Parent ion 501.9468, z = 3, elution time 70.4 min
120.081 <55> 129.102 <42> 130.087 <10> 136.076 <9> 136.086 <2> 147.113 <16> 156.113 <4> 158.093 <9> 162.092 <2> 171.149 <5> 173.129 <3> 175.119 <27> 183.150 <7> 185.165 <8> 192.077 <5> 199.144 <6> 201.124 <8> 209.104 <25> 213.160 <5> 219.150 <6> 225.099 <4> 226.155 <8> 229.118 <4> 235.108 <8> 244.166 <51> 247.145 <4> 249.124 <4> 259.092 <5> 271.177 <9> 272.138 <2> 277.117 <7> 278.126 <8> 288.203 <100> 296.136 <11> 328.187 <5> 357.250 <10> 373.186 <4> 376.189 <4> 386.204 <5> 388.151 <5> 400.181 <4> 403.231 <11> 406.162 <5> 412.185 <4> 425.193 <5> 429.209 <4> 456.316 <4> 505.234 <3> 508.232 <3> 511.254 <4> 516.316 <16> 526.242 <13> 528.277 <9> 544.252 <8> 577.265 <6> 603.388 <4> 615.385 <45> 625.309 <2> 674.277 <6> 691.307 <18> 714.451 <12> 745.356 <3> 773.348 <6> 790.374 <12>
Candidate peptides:
* DFKGENVVVLDLR, 99%
Molecular formula: C67H110N18O21
Error: +6.2 ppm
Share of listed intensity explained: 55%
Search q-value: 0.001
Protein: Ribosomal silencing factor RsfS (rsfS, Q73LW7)
Protein positions: 20-32
Species: Treponema denticola
Stretches of unproven order: D1-E5
Interpreted peaks: Imm-F (120.08), y_1-NH3 (158.09), int. VV-CO (171.15), y_1 (175.12), int. VL-CO (185.17), int. VV (199.14), int. LD-CO (201.12), int. VL (213.16), int. LD (229.12), a_2 (235.11), y_2-NH3 (271.18), y_2 (288.20), int. VLD (328.19), b_3-H2O (373.19), y_3-NH3 (386.20), int. GENV (400.18), y_3 (403.23), int. KGEN (429.21), y_4 (516.32), b_5 (577.27), y_5 (615.39), b_6-NH3 (674.28), b_6 (691.31), y_6 (714.45), b_7-NH3 (773.35), b_7 (790.37)

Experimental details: The biological material was derived from Treponema denticola ATCC 35405. Peptides were produced with trypsin as the protease. Acquisition details: instrument Q Exactive, fragmentation HCD.